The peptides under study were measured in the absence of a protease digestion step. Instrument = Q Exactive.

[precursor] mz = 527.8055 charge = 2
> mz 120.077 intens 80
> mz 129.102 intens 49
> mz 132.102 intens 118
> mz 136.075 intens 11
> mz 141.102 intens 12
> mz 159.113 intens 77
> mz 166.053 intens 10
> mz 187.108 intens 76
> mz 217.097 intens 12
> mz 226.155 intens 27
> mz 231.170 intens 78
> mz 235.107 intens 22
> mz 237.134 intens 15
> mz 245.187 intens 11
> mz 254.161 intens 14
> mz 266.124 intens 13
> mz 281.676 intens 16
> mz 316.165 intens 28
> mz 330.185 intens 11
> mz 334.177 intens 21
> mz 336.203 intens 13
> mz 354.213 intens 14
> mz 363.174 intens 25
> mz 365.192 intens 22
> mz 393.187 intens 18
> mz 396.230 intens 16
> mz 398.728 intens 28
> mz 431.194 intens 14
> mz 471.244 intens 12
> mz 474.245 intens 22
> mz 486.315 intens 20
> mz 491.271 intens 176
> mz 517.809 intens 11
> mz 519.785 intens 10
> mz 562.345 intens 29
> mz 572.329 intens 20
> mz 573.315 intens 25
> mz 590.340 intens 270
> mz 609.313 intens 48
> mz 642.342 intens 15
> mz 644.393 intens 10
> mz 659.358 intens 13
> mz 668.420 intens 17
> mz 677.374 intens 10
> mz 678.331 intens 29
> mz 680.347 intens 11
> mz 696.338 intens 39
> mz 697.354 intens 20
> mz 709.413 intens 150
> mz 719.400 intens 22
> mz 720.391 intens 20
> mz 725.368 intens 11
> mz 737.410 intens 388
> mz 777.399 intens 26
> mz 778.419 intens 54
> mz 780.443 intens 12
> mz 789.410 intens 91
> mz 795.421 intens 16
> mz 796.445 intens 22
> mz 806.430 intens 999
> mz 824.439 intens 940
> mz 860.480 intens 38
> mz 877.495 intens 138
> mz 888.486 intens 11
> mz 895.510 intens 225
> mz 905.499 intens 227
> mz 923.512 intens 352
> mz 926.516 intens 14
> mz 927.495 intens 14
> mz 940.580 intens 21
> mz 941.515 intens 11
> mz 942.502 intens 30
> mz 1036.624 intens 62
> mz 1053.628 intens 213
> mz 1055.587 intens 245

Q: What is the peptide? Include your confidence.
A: KPQHVFSVL, 99%

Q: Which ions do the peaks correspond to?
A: 132.102 y1, 159.113 int(SV-CO), 187.108 int(SV), 217.097 int(FS-H2O), 226.155 b2, 231.170 y2, 235.107 int(FS), 237.134 b4-H2O^2, 266.124 int(QH), 316.165 int(VFS-H2O), 334.177 int(VFS), 336.203 b3-H2O, 354.213 b3, 363.174 int(PQH), 365.192 int(QHV), 474.245 b4-NH3, 491.271 b4, 562.345 a5, 572.329 b5-H2O, 573.315 b5-NH3, 590.340 b5, 609.313 int(PQHVF), 709.413 a6, 719.400 b6-H2O, 737.410 b6, 796.445 a7, 806.430 b7-H2O, 824.439 b7, 895.510 a8, 905.499 b8-H2O, 923.512 b8, 926.516 y8

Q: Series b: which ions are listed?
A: b2, b3, b4, b5, b6, b7 and b8.

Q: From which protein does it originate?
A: tRNA (guanine(10)-N(2))-methyltransferase TRMT11 (TRMT11, Q7Z4G4), residues 144 to 152.